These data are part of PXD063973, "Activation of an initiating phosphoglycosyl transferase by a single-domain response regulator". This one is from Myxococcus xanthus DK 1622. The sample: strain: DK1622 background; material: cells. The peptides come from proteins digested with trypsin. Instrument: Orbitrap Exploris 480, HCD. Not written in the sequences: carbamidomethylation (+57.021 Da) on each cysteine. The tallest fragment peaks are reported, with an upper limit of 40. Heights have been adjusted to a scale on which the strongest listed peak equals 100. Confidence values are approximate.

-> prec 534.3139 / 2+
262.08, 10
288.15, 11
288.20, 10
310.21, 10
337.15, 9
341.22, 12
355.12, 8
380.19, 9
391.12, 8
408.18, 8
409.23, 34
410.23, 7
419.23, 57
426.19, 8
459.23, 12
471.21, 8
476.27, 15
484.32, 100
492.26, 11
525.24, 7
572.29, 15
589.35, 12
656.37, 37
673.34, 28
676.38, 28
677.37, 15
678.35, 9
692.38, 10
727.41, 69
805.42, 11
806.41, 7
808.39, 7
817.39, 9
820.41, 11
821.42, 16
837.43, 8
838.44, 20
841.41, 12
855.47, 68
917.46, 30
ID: IVQAGDPVLR
Reliability: 99%
Mods: none
Calculated mass: 1066.6135 Da
Precursor mass error: -0.2 ppm
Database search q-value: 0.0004
From protein: Peptide deformylase (def, Q1D6Y1)
Protein positions: 5-14
Measured neutral mass: 1066.613 Da
Fragment matches: 310.21 internal PVL | 341.22 b3 | 419.23 y8-H2O 2+ | 484.32 y4 | 656.37 y6 | 727.41 y7 | 838.44 y8-NH3 | 855.47 y8
Apparently also in the isolation window: M[Oxidation]NESIAMVR/2 at m/z 533.75, with 262.08 b2 | 476.27 y4 | 589.35 y5 | 676.38 y6 | 805.42 y7